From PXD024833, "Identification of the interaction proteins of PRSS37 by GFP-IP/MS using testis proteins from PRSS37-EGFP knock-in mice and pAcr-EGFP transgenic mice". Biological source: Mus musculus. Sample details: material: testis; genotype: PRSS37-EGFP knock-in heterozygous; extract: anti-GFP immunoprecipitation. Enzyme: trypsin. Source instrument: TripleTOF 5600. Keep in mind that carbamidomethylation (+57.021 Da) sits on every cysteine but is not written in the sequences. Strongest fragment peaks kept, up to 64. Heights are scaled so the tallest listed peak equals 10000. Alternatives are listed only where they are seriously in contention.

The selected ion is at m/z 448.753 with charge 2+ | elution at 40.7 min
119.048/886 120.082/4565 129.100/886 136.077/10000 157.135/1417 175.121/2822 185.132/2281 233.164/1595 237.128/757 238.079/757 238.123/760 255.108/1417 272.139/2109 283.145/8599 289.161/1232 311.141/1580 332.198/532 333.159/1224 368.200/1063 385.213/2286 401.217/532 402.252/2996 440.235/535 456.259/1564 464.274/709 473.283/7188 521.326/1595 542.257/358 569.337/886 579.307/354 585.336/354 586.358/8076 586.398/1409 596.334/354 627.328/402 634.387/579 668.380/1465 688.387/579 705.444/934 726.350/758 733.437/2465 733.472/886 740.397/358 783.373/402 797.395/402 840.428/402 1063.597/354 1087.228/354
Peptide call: YFIALNR
Confidence: 99%
Monoisotopic mass: 895.4916 Da
Explained intensity: 68%
Backbone bonds with an ion: 6 of 6
Neutral mass: 895.491 Da
Order not fixed by the main ion series: none
What each peak is:
119.048/886[?] 120.082/4565[imm(F)] 129.100/886[?] 136.077/10000[imm(Y)] 157.135/1417[?] 175.121/2822[y1] 185.132/2281[?] 233.164/1595[?] 237.128/757[?] 238.079/757[?] 238.123/760[?] 255.108/1417[?] 272.139/2109[y2-17] 283.145/8599[a2] 289.161/1232[y2] 311.141/1580[b2] 332.198/532[int. FIA] 333.159/1224[?] 368.200/1063[?] 385.213/2286[y3-17] 401.217/532[?] 402.252/2996[y3] 440.235/535[parent-17^2+] 456.259/1564[y4-17] 464.274/709[?] 473.283/7188[y4] 521.326/1595[?] 542.257/358[?] 569.337/886[y5-17] 579.307/354[?] 585.336/354[?] 586.358/8076[y5] 586.398/1409[?] 596.334/354[?] 627.328/402[?] 634.387/579[?] 668.380/1465[?] 688.387/579[?] 705.444/934[?] 726.350/758[?] 733.437/2465[y6] 733.472/886[?] 740.397/358[?] 783.373/402[?] 797.395/402[?] 840.428/402[?] 1063.597/354[?] 1087.228/354[?]